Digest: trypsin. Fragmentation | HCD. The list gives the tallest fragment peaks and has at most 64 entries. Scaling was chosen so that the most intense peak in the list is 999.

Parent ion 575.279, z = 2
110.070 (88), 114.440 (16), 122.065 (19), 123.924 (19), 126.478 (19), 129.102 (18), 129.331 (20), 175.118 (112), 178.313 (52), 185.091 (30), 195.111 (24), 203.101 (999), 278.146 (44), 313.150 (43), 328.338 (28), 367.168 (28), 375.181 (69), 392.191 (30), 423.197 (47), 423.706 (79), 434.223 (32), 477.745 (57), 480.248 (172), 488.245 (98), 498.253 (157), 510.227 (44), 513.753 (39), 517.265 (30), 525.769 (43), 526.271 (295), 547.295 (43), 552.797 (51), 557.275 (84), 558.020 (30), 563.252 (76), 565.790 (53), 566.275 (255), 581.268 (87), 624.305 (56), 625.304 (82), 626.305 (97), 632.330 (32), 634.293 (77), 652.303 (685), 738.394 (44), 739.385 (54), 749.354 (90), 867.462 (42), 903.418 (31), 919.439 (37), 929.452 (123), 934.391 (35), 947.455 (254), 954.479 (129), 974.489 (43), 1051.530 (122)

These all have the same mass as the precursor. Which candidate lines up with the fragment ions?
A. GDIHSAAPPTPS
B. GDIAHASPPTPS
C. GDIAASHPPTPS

A = GDIHSAAPPTPS.

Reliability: 0.99
Ion assignments: 203.10 = y(2), 652.30 = b(7), 566.28 = prec-H2O++, 947.46 = b(10), 498.25 = y(5), 749.35 = b(8), 110.07 = H immonium, 581.27 = b(6), 423.71 = b(9)++, 634.29 = b(7)-H2O, 563.25 = b(6)-H2O, 375.18 = b(8)++, 624.31 = a(7), 423.20 = b(4), 510.23 = b(5), 513.75 = b(11)-H2O++, 185.09 = y(2)-H2O, 367.17 = internal HSAA, 195.11 = internal PP